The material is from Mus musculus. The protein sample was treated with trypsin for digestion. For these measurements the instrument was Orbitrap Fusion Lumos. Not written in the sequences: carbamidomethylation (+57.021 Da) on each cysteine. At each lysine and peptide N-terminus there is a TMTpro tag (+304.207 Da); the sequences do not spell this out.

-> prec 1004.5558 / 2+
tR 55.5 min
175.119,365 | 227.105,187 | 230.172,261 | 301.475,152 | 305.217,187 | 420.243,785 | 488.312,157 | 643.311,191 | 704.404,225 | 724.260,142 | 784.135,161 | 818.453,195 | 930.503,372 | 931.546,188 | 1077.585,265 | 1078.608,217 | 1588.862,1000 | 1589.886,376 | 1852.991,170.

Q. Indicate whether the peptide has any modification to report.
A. No reportable modification.

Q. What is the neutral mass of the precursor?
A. 2007.097 Da, from (m/z − 1.00728) × 2.

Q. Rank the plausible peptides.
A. DPTSLLFPESELSIR
ID confidence: 0.99
Next best: none found

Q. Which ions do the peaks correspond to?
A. 175.119 y1, 227.105 int. PE, 305.217 intact tag, 420.243 b1, 488.312 y4, 704.404 y6, 818.453 b5, 930.503 y8, 931.546 b6, 1078.608 b7, 1588.862 y14

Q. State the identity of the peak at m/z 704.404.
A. m/z 704.404 corresponds to y6, i.e. the last 6 residues (SELSIR), charge 1+.